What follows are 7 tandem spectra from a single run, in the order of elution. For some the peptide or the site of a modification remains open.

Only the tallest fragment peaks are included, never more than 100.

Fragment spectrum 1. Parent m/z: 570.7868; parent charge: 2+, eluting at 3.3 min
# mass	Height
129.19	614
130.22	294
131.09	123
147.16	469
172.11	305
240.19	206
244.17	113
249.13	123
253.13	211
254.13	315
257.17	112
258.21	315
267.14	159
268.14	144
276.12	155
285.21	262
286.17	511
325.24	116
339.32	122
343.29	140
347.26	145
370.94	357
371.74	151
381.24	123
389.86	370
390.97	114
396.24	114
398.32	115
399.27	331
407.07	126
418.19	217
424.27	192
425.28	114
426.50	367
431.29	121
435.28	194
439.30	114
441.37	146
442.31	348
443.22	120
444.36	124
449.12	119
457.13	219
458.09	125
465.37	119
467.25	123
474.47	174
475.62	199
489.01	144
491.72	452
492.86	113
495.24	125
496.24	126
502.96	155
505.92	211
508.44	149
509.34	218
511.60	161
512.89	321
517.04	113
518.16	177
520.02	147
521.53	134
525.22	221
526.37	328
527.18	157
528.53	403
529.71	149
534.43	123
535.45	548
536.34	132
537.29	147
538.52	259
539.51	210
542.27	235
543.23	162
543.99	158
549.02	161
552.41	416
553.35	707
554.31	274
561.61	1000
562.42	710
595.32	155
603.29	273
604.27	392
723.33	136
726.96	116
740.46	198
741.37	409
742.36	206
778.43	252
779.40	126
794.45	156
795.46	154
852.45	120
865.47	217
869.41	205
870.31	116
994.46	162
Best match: ASLQHGQ(deam)AAEK
ID confidence: favoured, 80%
Lower-ranked matches: ASLQ(deam)HGQAAEK, outside chance, 10%
The peaks do not settle the modification site.
Peaks accounted for (first sequence):
561.61: prec-H2O^2
129.19: y1-H2O
535.45: y10^2
147.16: y1
491.72: y9^2
741.37: y7
604.27: y6
254.13: b3-H2O
865.47: b9
418.19: y4
742.36: y7 iso1
869.41: y8
994.46: b10
794.45: b8
276.12: y2
537.29: b5
347.26: y3
723.33: b7
870.31: y8 iso1
244.17: a3

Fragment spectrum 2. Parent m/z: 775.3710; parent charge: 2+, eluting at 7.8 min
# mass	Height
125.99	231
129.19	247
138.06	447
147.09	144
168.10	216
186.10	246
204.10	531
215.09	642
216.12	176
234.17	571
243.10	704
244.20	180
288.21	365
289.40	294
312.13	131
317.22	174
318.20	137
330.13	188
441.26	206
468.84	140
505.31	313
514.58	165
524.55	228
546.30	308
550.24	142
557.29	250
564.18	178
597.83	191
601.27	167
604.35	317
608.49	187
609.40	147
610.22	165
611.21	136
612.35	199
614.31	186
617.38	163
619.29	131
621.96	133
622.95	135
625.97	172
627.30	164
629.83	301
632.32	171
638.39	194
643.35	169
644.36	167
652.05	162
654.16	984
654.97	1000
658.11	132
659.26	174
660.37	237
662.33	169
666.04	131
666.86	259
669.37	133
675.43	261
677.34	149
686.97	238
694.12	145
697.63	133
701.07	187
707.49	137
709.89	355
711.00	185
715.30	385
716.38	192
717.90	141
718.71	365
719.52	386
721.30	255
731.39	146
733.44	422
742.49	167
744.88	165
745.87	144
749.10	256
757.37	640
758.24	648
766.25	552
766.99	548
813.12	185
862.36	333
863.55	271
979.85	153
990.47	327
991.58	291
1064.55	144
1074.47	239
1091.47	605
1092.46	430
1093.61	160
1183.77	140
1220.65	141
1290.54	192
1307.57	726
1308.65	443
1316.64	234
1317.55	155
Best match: IESQ(deam)TQEEVRDSK
ID confidence: probable, 95%
Lower-ranked matches: none
Peaks accounted for:
654.16: y11^2
1307.57: y11
243.10: b2
215.09: a2
1091.47: y9
234.17: y2
766.25: prec-H2O^2
1308.65: y11 iso1
1092.46: y9 iso1
733.44: y6
718.71: y12^2
862.36: y7
990.47: y8
604.35: y5
505.31: y4
546.30: y9^2
129.19: y1-H2O
1074.47: y9-NH3
1316.64: b11
441.26: b4-H2O
1290.54: y11-NH3
330.13: b3
1317.55: b11 iso1
147.09: y1
1220.65: y10
312.13: b3-H2O

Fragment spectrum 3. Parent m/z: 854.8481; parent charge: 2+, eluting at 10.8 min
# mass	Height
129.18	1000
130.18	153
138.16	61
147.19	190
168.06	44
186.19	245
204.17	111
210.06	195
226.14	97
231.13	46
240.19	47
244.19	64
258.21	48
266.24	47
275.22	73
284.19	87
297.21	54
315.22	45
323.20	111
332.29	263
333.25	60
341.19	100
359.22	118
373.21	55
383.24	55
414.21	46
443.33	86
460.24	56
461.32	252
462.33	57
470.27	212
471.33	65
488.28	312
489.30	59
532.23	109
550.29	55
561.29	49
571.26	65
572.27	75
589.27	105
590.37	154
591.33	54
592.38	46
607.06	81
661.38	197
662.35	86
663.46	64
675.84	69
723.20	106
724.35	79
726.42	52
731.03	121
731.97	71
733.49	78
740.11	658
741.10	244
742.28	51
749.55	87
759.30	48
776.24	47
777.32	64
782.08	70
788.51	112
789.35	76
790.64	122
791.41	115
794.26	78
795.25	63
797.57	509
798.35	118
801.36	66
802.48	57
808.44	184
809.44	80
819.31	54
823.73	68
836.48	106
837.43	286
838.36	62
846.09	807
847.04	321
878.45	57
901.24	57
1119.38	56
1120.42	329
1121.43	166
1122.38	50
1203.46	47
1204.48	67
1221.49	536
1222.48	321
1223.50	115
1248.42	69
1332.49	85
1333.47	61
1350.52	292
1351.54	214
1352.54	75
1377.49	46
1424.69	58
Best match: CNMSSDGSEHSLEGQK
ID confidence: probable, 85%
Lower-ranked matches: none
Peaks accounted for:
129.18: y1-H2O
846.09: prec-H2O^2
332.29: y3
461.32: y4
661.38: y6
147.19: y1
443.33: y4-H2O
662.35: y6 iso1
275.22: y2
1248.42: b12
462.33: y4 iso1
258.21: y2-NH3
1377.49: b13
315.22: y3-NH3

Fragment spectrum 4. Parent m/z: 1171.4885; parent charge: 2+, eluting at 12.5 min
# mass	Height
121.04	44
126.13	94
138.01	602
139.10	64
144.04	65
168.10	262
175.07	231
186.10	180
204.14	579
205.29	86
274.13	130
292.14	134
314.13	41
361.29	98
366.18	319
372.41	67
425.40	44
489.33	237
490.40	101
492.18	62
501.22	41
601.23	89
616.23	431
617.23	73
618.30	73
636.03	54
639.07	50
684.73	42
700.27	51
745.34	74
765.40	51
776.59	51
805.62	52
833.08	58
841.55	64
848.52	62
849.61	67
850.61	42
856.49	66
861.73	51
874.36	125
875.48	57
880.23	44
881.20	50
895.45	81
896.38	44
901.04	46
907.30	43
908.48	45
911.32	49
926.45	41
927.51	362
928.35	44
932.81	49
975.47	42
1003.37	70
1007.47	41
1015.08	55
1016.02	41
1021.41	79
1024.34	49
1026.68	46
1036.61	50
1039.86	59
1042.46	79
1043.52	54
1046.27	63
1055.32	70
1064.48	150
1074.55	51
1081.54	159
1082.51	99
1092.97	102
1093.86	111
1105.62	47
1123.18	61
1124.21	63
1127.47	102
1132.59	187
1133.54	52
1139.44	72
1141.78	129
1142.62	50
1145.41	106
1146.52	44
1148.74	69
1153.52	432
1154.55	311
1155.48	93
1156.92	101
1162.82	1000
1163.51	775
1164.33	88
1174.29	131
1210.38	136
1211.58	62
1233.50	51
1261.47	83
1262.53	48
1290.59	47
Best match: SQREDEEEEEGENYQ(deam)KGER
ID confidence: probable, 95%
Lower-ranked matches: none
Peaks accounted for:
1162.82: prec-H2O^2
616.23: b5
927.51: b15^2
489.33: y4
175.07: y1
1132.59: b9
1081.54: y9
874.36: b7
490.40: y4 iso1
1082.51: y9 iso1
361.29: y3
601.23: y5-NH3
1261.47: b10
895.45: y7
745.34: b6
617.23: b5 iso1
618.30: y5
1003.37: b8
856.49: b7-H2O
875.48: b7 iso1
1133.54: b9 iso1
1233.50: a10
1024.34: y8
1262.53: b10 iso1
896.38: y7 iso1
975.47: a8
1007.47: y8-NH3
501.22: b4

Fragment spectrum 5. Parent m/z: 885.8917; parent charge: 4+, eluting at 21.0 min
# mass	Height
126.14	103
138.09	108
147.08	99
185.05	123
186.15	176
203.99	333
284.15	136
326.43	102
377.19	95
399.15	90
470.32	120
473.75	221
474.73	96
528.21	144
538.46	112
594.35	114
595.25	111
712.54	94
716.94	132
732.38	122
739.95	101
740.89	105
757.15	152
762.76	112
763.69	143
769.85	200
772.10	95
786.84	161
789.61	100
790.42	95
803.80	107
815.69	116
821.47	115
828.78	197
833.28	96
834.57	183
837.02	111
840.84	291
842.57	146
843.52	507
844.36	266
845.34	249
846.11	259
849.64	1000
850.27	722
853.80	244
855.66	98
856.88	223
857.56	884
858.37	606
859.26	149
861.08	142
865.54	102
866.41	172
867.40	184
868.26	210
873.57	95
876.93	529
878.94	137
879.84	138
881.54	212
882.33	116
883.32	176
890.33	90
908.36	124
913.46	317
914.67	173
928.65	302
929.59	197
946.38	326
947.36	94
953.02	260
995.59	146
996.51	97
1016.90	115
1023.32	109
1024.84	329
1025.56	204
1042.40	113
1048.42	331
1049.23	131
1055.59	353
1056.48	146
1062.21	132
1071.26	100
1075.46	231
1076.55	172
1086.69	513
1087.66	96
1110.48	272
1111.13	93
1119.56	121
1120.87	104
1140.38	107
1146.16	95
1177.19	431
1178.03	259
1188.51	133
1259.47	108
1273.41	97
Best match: DPADASEAHESSSRGEAGAPGEEDIQ(deam)GPTKADTEK
ID confidence: probable, 90%
Lower-ranked matches: none
Peaks accounted for:
849.64: b17^2
1086.69: y32^3
1177.19: b24^2
1048.42: y31^3
1024.84: y30^3
946.38: y9
913.46: b19^2
1075.46: y10
881.54: prec-H2O^4
1076.55: y10 iso1
757.15: b8
284.15: b3
1188.51: y11
185.05: a2
1119.56: b23^2
1023.32: b10
1259.47: y25^2
147.08: y1
377.19: y3
947.36: y9 iso1
399.15: b4

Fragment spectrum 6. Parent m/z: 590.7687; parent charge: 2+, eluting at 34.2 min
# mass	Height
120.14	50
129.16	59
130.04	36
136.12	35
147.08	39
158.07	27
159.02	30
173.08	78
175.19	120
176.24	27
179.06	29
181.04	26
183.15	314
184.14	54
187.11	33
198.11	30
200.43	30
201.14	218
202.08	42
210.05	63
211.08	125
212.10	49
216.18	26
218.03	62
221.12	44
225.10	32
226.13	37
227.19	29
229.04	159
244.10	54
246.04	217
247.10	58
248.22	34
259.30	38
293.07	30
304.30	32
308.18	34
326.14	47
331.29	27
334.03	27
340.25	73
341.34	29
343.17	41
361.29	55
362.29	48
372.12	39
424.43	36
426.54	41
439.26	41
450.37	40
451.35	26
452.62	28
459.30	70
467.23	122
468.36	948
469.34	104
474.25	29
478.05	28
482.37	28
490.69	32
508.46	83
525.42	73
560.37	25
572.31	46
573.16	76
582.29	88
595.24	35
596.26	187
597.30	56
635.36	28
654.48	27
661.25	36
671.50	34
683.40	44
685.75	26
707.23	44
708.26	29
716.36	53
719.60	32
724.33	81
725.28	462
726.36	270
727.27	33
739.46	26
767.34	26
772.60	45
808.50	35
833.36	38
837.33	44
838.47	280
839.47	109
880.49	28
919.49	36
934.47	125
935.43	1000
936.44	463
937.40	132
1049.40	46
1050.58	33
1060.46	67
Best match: MNPLEQ(deam)YER
ID confidence: secure, 99%
Lower-ranked matches: none
Peaks accounted for:
935.43: y7
468.36: y7^2
936.44: y7 iso1
725.28: y5
838.47: y6
726.36: y5 iso1
246.04: b2
596.26: y4
229.04: b2-NH3
467.23: y3
175.19: y1
839.47: y6 iso1
218.03: a2
597.30: y4 iso1
326.14: b3-NH3
1049.40: y8
343.17: b3
136.12: immonium Y
1050.58: y8 iso1
158.07: y1-NH3

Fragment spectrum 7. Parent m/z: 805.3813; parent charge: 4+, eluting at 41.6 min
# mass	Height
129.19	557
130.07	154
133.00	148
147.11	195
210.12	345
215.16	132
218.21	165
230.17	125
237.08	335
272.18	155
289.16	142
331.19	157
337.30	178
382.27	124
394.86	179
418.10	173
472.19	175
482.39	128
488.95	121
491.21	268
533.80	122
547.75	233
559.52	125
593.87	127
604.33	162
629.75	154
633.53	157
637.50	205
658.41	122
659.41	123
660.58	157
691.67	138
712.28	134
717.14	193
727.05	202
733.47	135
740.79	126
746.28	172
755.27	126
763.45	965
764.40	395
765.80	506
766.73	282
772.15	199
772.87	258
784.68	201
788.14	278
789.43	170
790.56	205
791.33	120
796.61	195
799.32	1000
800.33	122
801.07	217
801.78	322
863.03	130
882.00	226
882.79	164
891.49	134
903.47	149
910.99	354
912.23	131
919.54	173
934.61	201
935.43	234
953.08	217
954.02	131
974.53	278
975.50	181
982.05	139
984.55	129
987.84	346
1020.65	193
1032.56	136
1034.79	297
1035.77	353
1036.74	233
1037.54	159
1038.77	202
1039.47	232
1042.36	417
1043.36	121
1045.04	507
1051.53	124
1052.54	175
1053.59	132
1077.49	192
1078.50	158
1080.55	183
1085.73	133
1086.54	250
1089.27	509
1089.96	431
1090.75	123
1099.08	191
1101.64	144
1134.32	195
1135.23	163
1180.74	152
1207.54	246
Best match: C(cam)PC(cam)ASGLLC(cam)Q(deam)PHSHSLVYVC(cam)KPTFVGSR
ID confidence: outside chance, 35%
Lower-ranked matches: C(cam)PC(cam)ASGLLC(cam)QPHSHSLVYVC(cam)KPTFVGSR at M+1, outside chance, 20%
Deamidation and a 13C precursor both add about 1 Da.
Peaks accounted for (first sequence):
763.45: y7
764.40: y7 iso1
910.99: y24^3
1035.77: y18^2
987.84: y17^2 or y26^3
801.07: prec-H2O^4
418.10: b3 or y4
746.28: b7
1180.74: y20^2
133.00: a1
891.49: y8
230.17: a2
1051.53: y9

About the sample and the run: Derived from Homo sapiens. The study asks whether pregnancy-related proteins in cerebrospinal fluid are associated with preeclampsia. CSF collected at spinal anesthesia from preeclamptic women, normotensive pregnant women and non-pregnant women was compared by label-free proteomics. CSF (1 mL) taken before anesthetic administration, centrifuged within one hour, stored at -80 °C; label-free LC-MS/MS on an Orbitrap Fusion Lumos. Peptides were produced with trypsin as the protease. Instrument = Orbitrap Fusion Lumos; fragmentation = HCD. Expect fragment mass errors of up to 0.5 m/z.